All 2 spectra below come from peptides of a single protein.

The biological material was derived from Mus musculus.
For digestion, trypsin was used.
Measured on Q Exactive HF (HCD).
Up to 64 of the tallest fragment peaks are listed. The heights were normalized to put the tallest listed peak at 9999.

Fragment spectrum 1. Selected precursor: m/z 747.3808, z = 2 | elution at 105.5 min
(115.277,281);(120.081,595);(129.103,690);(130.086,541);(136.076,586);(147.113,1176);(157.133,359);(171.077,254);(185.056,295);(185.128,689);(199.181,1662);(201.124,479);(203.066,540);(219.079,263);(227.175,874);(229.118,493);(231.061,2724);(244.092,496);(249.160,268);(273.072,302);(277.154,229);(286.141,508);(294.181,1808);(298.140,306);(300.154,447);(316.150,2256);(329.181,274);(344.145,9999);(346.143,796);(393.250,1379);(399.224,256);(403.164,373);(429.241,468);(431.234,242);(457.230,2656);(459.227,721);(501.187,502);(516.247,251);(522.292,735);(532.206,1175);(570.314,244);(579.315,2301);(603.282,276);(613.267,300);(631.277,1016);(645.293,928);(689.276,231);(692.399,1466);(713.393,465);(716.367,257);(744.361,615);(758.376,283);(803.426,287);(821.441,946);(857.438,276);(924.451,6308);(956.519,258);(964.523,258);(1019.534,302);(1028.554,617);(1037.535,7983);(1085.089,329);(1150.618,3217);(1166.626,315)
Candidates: {"DDIIICEIGEVFK": "firm, 99%"}
Fragment matches: b3 (344.145), y9 (1037.535), y8 (924.451), y10 (1150.618), b2 (231.061), b4 (457.230), y5 (579.315), a3 (316.150), y2 (294.181), int(II-CO) (199.181), y6 (692.399), y3 (393.250), y1 (147.113), y7 (821.441), int(II) (227.175), int(ICE) (346.143), y4 (522.292), int(IICE) (459.227), y1-H2O (129.103), imm(F) (120.081), y1-NH3 (130.086), a2 (203.066), int(GEV) (286.141), int(DI) (229.118), int(DI-CO) (201.124), int(EIG) (300.154), int(CEIG) (403.164), y7-H2O (803.426), int(IGEV) (399.224), b5 (570.314), y2-NH3 (277.154)

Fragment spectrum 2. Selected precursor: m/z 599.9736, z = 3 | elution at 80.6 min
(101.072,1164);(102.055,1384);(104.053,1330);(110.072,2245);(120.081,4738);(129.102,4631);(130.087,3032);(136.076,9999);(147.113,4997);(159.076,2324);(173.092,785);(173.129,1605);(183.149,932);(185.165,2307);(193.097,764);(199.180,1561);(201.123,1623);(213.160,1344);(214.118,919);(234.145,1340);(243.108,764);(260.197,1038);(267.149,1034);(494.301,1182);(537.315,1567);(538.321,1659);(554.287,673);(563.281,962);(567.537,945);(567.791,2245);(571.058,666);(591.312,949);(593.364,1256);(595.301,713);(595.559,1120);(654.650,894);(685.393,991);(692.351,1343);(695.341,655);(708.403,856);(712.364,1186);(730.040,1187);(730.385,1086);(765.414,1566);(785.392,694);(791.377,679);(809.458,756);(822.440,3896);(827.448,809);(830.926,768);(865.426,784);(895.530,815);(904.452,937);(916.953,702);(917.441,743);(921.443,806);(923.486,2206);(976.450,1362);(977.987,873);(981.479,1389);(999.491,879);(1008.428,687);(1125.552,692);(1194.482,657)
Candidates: {"VNQELAGYTGGDVSFIK": "firm, 99%"}
Fragment matches: imm(Y) (136.076), y1 (147.113), imm(F) (120.081), y1-H2O (129.102), y8 (822.440), y1-NH3 (130.087), int(TG) (159.076), y9 (923.486), y7 (765.414), imm(E) (102.055), y5 (593.364), b7 (712.364), y4 (494.301), imm(Q) (101.072), y2 (260.197), y11-H2O++ (563.281), b2 (214.118), y6 (708.403), int(NQ) (243.108), y11-H2O (1125.552), b7-NH3 (695.341)

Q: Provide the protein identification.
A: Sorting and assembly machinery component 50 homolog (Samm50, Q8BGH2).

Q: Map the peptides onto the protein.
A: DDIIICEIGEVFK (60-72), VNQELAGYTGGDVSFIK (281-297).

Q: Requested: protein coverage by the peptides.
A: Out of 469 residues, 30; that is 6%.